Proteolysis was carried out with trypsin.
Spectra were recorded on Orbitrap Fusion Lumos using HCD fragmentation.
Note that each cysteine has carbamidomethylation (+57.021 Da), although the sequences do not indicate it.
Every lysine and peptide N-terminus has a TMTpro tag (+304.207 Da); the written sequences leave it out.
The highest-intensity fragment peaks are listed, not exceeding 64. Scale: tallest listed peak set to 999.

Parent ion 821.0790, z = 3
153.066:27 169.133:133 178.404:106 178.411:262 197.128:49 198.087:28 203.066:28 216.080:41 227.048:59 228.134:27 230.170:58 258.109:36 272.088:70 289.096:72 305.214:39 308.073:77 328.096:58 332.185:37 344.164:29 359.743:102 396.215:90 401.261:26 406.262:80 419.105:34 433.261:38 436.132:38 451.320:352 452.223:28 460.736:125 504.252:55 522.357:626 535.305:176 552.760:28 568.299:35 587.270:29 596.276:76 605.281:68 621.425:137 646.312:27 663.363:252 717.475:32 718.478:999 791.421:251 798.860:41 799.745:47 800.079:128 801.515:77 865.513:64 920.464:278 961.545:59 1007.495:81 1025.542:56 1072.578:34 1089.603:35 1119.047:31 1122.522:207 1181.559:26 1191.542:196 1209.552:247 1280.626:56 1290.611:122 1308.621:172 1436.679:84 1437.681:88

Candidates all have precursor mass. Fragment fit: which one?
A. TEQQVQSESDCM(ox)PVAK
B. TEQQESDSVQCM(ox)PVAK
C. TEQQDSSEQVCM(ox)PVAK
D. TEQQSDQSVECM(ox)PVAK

Answer: B

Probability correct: 99%
Peak assignments: y4 at 718.478; y2 at 522.357; y1 at 451.320; b5 at 920.464; b3 at 663.363; b4 at 791.421; b8 at 1209.552; b7 at 1122.522; b8-H2O at 1191.542; b2 at 535.305; b9 at 1308.621; y3 at 621.425; internal PV-CO at 169.133; precursor-CH4SO+++ 13C at 800.079; b9-H2O at 1290.611; y4++ at 359.743; b10 13C at 1437.681; b10 at 1436.679; b6 at 1007.495; b1 at 406.262; y5-CH4SO at 801.515; internal CM(ox) at 308.073; internal QC at 289.096; y5 at 865.513; y6-CH4SO at 961.545; y6 at 1025.542; a9 at 1280.626; internal PV at 197.128; precursor-CH4SO+++ at 799.745; cleaved tag at 305.214; y5++ at 433.261; internal QCM(ox) at 436.132; internal EQ at 258.109; y7-CH4SO at 1089.603; internal M(ox)PV at 344.164; internal SD at 203.066; internal VQ at 228.134; a8 at 1181.559; y5-CH4SO++ at 401.261